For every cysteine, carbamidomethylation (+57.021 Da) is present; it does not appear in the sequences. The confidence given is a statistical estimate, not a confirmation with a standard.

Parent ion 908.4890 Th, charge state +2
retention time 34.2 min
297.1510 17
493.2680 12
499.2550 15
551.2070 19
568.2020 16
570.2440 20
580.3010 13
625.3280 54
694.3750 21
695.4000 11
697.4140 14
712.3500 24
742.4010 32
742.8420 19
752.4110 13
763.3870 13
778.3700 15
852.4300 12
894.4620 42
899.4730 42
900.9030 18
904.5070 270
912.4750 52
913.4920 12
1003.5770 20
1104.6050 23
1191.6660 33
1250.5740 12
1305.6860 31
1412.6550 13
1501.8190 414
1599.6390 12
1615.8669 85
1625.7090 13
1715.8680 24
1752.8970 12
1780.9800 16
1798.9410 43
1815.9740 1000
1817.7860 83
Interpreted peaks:
694.3750,y6
904.5070,y8
1003.5770,y9
1191.6660,y11
1305.6860,y12
1501.8190,y14
1615.8669,y15
625.3280,b6
712.3500,b7
912.4750,b9
742.4010,y14-H2O^2
297.1510,b3-H2O
493.2680,b5-H2O
894.4620,b9-H2O
1104.6050,b11-H2O
1815.9740,precursor
ID: ISNPVNSTVPITAEVFK
Confidence: confident, 99%
Mods: none
Chemical formula: C82H134N20O26
Monoisotopic mass: 1814.9778 Da
Precursor mass error: -7.9 ppm
Matched intensity: 82%
Bonds covered: 8 of 16
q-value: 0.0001
Protein match: Malate dehydrogenase (PDIGIT_LOCUS4248, A0A9W4UA77)
Position in protein: 140-156
Species: Periconia digitata
Measured neutral mass: 1814.963 Da
Termini: one end was not made by the enzyme
Residues the ladder does not order: I1-S2, P4-V5, P10-I11, T12-K17

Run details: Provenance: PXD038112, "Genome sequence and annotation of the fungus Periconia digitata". Taxon: Periconia digitata. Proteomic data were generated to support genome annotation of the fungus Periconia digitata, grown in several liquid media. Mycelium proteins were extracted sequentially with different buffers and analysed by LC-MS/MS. Sample conditions: strain: Y3 (CNCM I-4278); material: mycelium. Peptides were generated by digestion with trypsin. The experiment used timsTOF Pro as its mass spectrometer.